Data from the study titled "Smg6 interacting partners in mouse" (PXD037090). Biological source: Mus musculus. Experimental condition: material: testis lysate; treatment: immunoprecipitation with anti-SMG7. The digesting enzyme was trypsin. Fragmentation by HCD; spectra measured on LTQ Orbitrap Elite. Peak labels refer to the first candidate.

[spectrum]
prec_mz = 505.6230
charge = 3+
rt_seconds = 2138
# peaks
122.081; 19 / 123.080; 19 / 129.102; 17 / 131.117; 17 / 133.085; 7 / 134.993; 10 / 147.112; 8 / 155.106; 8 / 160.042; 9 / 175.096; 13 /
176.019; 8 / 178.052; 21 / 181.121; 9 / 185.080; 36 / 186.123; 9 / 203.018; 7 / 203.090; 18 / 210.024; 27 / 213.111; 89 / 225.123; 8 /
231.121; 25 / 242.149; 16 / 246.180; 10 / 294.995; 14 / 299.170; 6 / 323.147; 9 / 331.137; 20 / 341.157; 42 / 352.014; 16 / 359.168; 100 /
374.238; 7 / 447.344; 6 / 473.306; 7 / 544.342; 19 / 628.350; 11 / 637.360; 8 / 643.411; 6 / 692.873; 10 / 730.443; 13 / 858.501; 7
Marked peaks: y1 at 147.112, y2 at 246.180, y3 at 374.238, y4 at 473.306, y5 at 544.342, y6 at 643.411, y7 at 730.443, y8 at 858.501, y12²⁺ at 637.360, b2 at 242.149, y1-H2O at 129.102, y12-H2O²⁺ at 628.350, y13-NH3²⁺ at 692.873, b2-NH3 at 225.123
Sequence: LQETGKQSVAVQVK
Assignment confidence: very strong
PTMs: none; Molecular formula: C65H115N19O22; Theoretical neutral mass: 1513.8464 Da; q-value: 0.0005; Protein: Isoform 3 of Nonsense-mediated mRNA decay factor SMG7 (Smg7, Q5RJH6-3); Species: Mus musculus; Precursor neutral mass: 1513.847 Da